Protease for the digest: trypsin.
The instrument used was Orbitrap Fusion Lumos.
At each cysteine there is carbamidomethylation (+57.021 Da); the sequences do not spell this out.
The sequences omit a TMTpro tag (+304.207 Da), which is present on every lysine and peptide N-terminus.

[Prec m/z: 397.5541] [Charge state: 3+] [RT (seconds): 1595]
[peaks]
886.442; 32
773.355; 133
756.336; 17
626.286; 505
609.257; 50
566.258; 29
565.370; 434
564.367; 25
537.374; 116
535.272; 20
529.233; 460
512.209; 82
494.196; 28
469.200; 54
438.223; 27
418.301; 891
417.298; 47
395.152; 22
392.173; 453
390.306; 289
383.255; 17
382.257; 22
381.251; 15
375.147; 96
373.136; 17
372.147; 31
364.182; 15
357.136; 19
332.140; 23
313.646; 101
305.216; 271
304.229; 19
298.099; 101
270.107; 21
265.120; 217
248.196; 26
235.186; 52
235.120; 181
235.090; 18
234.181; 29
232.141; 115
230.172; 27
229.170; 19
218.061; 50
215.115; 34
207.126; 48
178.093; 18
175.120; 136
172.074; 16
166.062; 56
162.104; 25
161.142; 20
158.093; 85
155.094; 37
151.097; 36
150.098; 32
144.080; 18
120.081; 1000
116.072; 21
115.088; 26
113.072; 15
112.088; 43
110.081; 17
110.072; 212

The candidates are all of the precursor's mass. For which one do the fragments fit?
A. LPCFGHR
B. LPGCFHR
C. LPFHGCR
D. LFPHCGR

LFPHCGR, option D. The b and y ion matches total 3 for A, 3 for B, 6 for C and 10 for D.

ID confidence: very high
Peak annotations:
m/z 110.072: immonium H
m/z 112.088: immonium R-NH3
m/z 120.081: immonium F
m/z 158.093: y(1)-NH3
m/z 175.120: y(1)
m/z 207.126: internal-PH-CO
m/z 215.115: y(2)-NH3
m/z 218.061: internal-CG
m/z 232.141: y(2)
m/z 235.120: internal-PH
m/z 265.120: y(4)++
m/z 298.099: internal-HC
m/z 305.216: cleaved tag
m/z 313.646: y(5)++
m/z 375.147: y(3)-NH3
m/z 390.306: a(1)
m/z 392.173: y(3)
m/z 395.152: internal-PHC
m/z 418.301: b(1)
m/z 512.209: y(4)-NH3
m/z 529.233: y(4)
m/z 537.374: a(2)
m/z 565.370: b(2)
m/z 609.257: y(5)-NH3
m/z 626.286: y(5)
m/z 773.355: y(6)